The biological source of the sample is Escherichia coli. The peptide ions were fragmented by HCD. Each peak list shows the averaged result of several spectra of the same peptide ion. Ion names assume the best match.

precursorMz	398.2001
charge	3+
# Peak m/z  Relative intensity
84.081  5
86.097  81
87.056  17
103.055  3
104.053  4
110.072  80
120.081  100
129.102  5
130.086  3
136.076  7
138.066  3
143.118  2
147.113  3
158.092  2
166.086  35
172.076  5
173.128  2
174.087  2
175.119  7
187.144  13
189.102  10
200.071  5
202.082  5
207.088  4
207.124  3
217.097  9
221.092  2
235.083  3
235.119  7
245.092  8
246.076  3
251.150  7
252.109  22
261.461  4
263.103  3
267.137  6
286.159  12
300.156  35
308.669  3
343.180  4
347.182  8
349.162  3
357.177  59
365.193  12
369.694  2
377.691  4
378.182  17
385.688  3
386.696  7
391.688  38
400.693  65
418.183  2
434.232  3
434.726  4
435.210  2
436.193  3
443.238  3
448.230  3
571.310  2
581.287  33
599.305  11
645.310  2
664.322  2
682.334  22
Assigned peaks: 120.081 immonium F, 86.097 immonium L/I, 110.072 immonium H, 400.693 b7^2+, 357.177 b6^2+, 391.688 b7-H2O^2+, 166.086 y1, 300.156 b5^2+, 252.109 b2, 87.056 immonium N, 365.193 b3, 599.305 b5, 347.182 b3-H2O, 235.119 int PH, 202.082 int NS, 263.103 y2-NH3, 436.193 int PHNS, 448.230 b8-H2O^2+, 235.083 b2-NH3, 349.162 int PHN, 207.124 int PH-CO, 174.087 int NS-CO, 571.310 a5
Proposed peptide: HNLPHNSLNF
Assignment confidence: almost certain
PTMs: none
Formula: C53H77N17O15
Calculated monoisotopic mass: 1191.5785 Da
Intensity explained: 71%
Backbone bonds with an ion: 6 of 9
Protein: Fructose-bisphosphate aldolase class 2 (fbaA, P0AB71)
Protein positions: 253-262